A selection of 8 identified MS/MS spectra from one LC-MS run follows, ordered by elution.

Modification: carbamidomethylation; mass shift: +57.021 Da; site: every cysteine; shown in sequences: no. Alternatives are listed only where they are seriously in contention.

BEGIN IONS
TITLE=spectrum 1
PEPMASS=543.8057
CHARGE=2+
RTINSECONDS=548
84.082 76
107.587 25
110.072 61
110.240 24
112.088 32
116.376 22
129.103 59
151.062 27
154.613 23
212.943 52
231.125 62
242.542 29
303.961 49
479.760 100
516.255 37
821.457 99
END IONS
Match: KHFEKLER (0.90)
Calculated mass: 1085.5982 Da
Error: -1.2 ppm
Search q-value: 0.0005
What each peak is: 821.457 -> y6 | 479.760 -> y7^2+ | 84.082 -> K-NH3 immonium | 110.072 -> H immonium | 112.088 -> R-NH3 immonium

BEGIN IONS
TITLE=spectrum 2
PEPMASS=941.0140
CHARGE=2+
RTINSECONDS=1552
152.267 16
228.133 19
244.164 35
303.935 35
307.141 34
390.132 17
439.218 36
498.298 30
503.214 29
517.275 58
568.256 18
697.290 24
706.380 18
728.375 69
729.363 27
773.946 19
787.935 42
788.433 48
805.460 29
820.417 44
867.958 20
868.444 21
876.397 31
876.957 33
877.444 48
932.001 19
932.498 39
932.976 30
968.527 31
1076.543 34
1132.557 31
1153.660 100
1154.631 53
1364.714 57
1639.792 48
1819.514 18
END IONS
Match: LRVEAHVYGKPNPICK (0.90)
Calculated mass: 1880.0091 Da
Error: +2.3 ppm
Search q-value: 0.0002
What each peak is: 307.141 -> y2 | 517.275 -> y4 | 728.375 -> y6 | 1076.543 -> y9 | 498.298 -> b4 | 805.460 -> b7 | 968.527 -> b8 | 1364.714 -> b12 | 787.935 -> b14^2+ | 867.958 -> b15^2+ | 788.433 -> b7-NH3 | 932.001 -> precursor-H2O^2+ | 932.498 -> precursor-NH3^2+

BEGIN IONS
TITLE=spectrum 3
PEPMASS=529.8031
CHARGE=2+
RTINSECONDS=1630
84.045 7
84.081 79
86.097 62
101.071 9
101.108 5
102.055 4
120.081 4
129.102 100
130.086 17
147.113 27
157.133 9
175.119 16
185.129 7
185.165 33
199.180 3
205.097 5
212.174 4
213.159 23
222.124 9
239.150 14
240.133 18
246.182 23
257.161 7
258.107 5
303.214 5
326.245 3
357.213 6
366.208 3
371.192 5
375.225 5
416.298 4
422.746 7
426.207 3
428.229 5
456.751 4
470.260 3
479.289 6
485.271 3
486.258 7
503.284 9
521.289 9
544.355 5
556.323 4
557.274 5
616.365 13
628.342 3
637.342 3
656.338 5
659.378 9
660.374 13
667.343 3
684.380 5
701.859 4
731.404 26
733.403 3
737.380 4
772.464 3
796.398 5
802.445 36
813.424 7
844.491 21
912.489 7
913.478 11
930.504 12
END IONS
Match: KQWLQEVK (0.99)
Calculated mass: 1057.5920 Da
Error: -0.4 ppm
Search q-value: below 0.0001
What each peak is: 147.113 -> y1 | 246.182 -> y2 | 375.225 -> y3 | 503.284 -> y4 | 616.365 -> y5 | 802.445 -> y6 | 930.504 -> y7 | 257.161 -> b2 | 556.323 -> b4 | 684.380 -> b5 | 813.424 -> b6 | 912.489 -> b7 | 456.751 -> b7^2+ | 129.102 -> y1-H2O | 130.086 -> y1-NH3 | 357.213 -> y3-H2O | 485.271 -> y4-H2O | 486.258 -> y4-NH3 | 913.478 -> y7-NH3 | 239.150 -> b2-H2O | 240.133 -> b2-NH3 | 796.398 -> b6-NH3 | 101.108 -> a1 | 521.289 -> precursor-NH3^2+ | 258.107 -> int. QE | 371.192 -> int. LQE | 428.229 -> int. QWL | 470.260 -> int. LQEV | 557.274 -> int. WLQE | 84.045 -> E-H2O immonium | 84.081 -> K-NH3 immonium | 86.097 -> L/I immonium | 101.071 -> Q immonium | 102.055 -> E immonium

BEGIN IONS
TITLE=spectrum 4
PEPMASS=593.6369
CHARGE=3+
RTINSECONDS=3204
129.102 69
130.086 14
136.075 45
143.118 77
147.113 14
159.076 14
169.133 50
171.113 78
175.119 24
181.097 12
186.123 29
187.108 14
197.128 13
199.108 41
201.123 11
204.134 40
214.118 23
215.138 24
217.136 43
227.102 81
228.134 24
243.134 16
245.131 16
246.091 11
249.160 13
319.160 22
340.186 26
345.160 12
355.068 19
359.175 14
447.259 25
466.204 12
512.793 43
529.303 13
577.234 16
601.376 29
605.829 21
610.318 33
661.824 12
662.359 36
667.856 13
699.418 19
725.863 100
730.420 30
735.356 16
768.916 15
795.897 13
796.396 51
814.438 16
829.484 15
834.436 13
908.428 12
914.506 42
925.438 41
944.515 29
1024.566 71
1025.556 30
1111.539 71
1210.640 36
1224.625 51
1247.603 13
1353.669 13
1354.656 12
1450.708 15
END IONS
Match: VAGTPELSVEWYKDGK (0.99)
Calculated mass: 1777.8887 Da
Error: +0.1 ppm
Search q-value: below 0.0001
What each peak is: 147.113 -> y1 | 204.134 -> y2 | 319.160 -> y3 | 447.259 -> y4 | 610.318 -> y5 | 796.396 -> y6 | 925.438 -> y7 | 1111.539 -> y9 | 1224.625 -> y10 | 1353.669 -> y11 | 1450.708 -> y12 | 725.863 -> y12^2+ | 171.113 -> b2 | 228.134 -> b3 | 129.102 -> y1-H2O | 130.086 -> y1-NH3 | 186.123 -> y2-H2O | 187.108 -> y2-NH3 | 795.897 -> y14-H2O^2+ | 143.118 -> a2 | 159.076 -> int. GT | 181.097 -> int. TP-H2O | 199.108 -> int. TP | 201.123 -> int. LS | 215.138 -> int. EL-CO | 227.102 -> int. PE | 243.134 -> int. EL | 340.186 -> int. PEL | 136.075 -> Y immonium
Further peaks fit a co-eluting peptide: IMNVIGEPIDERGPIK (3+), giving 245.131 -> b2 | 359.175 -> b3 | 699.418 -> y6 | 814.438 -> y7 | 1210.640 -> y11

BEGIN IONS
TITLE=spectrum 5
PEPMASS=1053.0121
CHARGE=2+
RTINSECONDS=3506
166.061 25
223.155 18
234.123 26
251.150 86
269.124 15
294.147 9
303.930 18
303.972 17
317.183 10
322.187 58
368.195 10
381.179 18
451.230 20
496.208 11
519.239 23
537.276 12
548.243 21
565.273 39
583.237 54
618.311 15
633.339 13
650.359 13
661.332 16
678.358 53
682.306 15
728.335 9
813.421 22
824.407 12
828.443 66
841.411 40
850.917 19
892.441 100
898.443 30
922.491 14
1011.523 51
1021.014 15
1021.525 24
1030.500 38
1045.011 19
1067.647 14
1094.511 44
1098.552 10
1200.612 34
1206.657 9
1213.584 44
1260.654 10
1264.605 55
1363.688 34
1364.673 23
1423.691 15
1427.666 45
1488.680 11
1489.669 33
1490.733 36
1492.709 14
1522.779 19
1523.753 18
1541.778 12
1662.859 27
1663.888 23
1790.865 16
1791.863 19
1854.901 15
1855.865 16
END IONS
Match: IHAENLYGISDPLVSDSM(ox)K (0.99)
Calculated mass: 2104.0147 Da
Error: -2.4 ppm
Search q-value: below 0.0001
What each peak is: 294.147 -> y2 | 381.179 -> y3 | 496.208 -> y4 | 583.237 -> y5 | 682.306 -> y6 | 892.441 -> y8 | 1094.511 -> y10 | 1264.605 -> y12 | 1427.666 -> y13 | 251.150 -> b2 | 322.187 -> b3 | 451.230 -> b4 | 565.273 -> b5 | 678.358 -> b6 | 841.411 -> b7 | 898.443 -> b8 | 1011.523 -> b9 | 1098.552 -> b10 | 1213.584 -> b11 | 1522.779 -> b14 | 317.183 -> y3-CH4SO | 519.239 -> y5-CH4SO | 618.311 -> y6-CH4SO | 828.443 -> y8-CH4SO | 1030.500 -> y10-CH4SO | 1200.612 -> y12-CH4SO | 1790.865 -> y17-CH4SO | 548.243 -> b5-NH3 | 661.332 -> b6-NH3 | 223.155 -> a2 | 537.276 -> a5 | 650.359 -> a6 | 813.421 -> a7 | 1021.014 -> precursor-CH4SO^2+ | 1791.863 -> y17-CH4SO isotope

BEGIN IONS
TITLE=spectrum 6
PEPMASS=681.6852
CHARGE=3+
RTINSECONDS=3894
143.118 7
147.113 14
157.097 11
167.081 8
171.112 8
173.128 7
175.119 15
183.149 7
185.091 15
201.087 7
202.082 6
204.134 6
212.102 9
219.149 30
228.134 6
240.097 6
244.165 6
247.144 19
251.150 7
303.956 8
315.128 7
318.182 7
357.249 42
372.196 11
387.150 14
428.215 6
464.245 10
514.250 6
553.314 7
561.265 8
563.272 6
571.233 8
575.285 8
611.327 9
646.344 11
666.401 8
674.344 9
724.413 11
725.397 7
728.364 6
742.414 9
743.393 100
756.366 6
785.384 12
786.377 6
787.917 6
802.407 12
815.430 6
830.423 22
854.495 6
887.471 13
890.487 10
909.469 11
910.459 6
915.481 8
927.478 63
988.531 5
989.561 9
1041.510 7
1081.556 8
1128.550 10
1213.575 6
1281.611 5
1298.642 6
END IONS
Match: VFAENLAGLSNPSPSSDPIK (0.99)
Calculated mass: 2042.0320 Da
Error: +0.8 ppm
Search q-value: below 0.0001
What each peak is: 147.113 -> y1 | 357.249 -> y3 | 646.344 -> y6 | 743.393 -> y7 | 372.196 -> y7^2+ | 830.423 -> y8 | 927.478 -> y9 | 464.245 -> y9^2+ | 1041.510 -> y10 | 1128.550 -> y11 | 1298.642 -> y13 | 247.144 -> b2 | 318.182 -> b3 | 561.265 -> b5 | 674.344 -> b6 | 802.407 -> b8 | 915.481 -> b9 | 909.469 -> y9-H2O | 910.459 -> y9-NH3 | 1281.611 -> y13-NH3 | 728.364 -> b7-NH3 | 785.384 -> b8-NH3 | 219.149 -> a2 | 143.118 -> int. GL-CO | 157.097 -> int. PS-CO | 167.081 -> int. PS-H2O | 171.112 -> int. GL | 185.091 -> int. PS | 201.087 -> int. AE | 202.082 -> int. SN | 212.102 -> int. NP | 228.134 -> int. NL | 315.128 -> int. AEN | 387.150 -> int. PSSD | 428.215 -> int. AENL | 571.233 -> int. PSPSSD

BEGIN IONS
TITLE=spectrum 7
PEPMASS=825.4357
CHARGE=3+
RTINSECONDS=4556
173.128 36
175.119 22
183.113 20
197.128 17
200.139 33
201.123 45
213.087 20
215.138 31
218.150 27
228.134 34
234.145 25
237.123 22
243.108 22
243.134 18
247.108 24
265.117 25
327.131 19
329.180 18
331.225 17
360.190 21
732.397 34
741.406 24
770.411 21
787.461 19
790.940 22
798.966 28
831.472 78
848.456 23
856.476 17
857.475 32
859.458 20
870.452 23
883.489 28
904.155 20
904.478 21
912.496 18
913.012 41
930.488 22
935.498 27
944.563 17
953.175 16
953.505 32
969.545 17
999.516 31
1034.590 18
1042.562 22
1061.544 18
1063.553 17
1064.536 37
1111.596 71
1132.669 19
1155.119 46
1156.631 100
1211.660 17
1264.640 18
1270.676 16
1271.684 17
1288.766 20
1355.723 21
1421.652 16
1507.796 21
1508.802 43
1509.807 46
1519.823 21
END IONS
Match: FDQCVLDKLGWVRPDLGQLSK (0.90)
Calculated mass: 2473.2788 Da
Error: +2.6 ppm
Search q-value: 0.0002
What each peak is: 234.145 -> y2 | 857.475 -> y8 | 1355.723 -> y12 | 798.966 -> y14^2+ | 856.476 -> y15^2+ | 913.012 -> y16^2+ | 1042.562 -> y18^2+ | 1064.536 -> b18^2+ | 1155.119 -> y20-H2O^2+

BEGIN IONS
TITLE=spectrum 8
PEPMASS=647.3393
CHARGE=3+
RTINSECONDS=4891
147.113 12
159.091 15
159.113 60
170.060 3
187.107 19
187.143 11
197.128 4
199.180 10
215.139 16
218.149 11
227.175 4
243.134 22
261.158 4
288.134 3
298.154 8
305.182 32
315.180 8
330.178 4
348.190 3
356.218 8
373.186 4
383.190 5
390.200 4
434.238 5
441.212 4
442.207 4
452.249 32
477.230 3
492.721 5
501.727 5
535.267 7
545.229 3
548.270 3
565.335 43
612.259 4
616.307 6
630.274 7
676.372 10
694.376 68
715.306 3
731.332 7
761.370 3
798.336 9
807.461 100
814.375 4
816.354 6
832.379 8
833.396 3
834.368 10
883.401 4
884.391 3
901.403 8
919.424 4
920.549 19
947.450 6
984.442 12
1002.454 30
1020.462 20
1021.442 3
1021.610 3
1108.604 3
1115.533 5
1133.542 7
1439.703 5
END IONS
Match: SVWKDDTSTILELFSAK (0.99)
Calculated mass: 1938.9939 Da
Error: +1.1 ppm
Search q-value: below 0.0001
What each peak is: 147.113 -> y1 | 218.149 -> y2 | 305.182 -> y3 | 452.249 -> y4 | 565.335 -> y5 | 694.376 -> y6 | 807.461 -> y7 | 920.549 -> y8 | 187.107 -> b2 | 373.186 -> b3 | 616.307 -> b5 | 731.332 -> b6 | 832.379 -> b7 | 919.424 -> b8 | 1020.462 -> b9 | 1133.542 -> b10 | 434.238 -> y4-H2O | 676.372 -> y6-H2O | 814.375 -> b7-H2O | 901.403 -> b8-H2O | 1002.454 -> b9-H2O | 501.727 -> b9-H2O^2+ | 1115.533 -> b10-H2O | 159.113 -> a2 | 187.143 -> int. TI-CO | 197.128 -> int. TI-H2O | 199.180 -> int. IL-CO | 215.139 -> int. TI | 227.175 -> int. IL | 243.134 -> int. LE | 261.158 -> int. LF | 315.180 -> int. WK | 330.178 -> int. LFS-H2O | 348.190 -> int. LFS | 356.218 -> int. ILE | 390.200 -> int. ELF | 477.230 -> int. ELFS | 159.091 -> W immonium

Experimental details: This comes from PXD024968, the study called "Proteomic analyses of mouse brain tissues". The sample was prepared from Mus musculus. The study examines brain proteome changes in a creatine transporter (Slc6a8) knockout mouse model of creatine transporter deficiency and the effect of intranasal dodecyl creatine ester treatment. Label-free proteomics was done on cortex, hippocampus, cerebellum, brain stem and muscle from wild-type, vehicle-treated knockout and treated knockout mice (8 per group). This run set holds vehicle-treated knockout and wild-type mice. Peptides were generated by digestion with trypsin. Fragmentation: HCD; instrument: Q Exactive HF.